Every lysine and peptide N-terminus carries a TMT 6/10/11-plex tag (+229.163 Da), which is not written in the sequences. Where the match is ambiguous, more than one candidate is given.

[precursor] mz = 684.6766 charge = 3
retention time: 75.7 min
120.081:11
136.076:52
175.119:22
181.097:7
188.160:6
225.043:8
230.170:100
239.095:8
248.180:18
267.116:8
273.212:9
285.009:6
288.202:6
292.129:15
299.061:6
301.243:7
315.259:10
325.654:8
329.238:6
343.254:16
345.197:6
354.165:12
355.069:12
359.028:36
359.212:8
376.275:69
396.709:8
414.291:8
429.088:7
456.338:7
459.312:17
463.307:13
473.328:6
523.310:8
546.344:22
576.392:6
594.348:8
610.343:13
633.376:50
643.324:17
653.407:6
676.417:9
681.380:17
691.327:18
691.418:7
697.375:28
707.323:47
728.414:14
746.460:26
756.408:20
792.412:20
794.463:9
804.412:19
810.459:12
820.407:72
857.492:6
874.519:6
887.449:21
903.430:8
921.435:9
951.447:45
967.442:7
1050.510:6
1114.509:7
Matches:
1. ESM(ox)GGIMYQLSSM(ox)K - 99%
PTMs: oxidation on M3 and oxidation on M13 | Molecular formula: C81[13C]8H148N18[15N]2O28S3 | Calculated mass: 2051.0143 Da | Matched intensity: 61% | Bonds covered: 10 of 13 | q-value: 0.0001 | Protein match: V-type proton ATPase catalytic subunit A isoform 1 (Vha68-1, P48602) | Residues: 569-582
Fragment annotation: whole tag (230.170), b_6 (820.407), y_1 (376.275), imm. Y (136.076), y_4-CH4SO (633.376), b_5 (707.323), b_7 (951.447), y_4 (697.375), y_5-CH4SO (746.460), y_3-CH4SO (546.344), b_7-CH4SO (887.449), a_6 (792.412), b_6-CH4SO (756.408), b_5-CH4SO (643.324), y_2-CH4SO (459.312), y_3 (610.343), y_5 (810.459), b_1 (359.212), y_2 (523.310), b_8 (1114.509), y_6-CH4SO (874.519), b_8-CH4SO (1050.510)

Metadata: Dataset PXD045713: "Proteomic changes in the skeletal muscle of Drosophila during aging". Sample: Drosophila melanogaster. Sample details: run type: fraction series; strain: w1118; material: thorax (skeletal muscle), male; mixed conditions: age 1 week and 8 weeks; fraction: 6. Digestion protease: trypsin. Fragmentation: HCD; instrument: Orbitrap Fusion.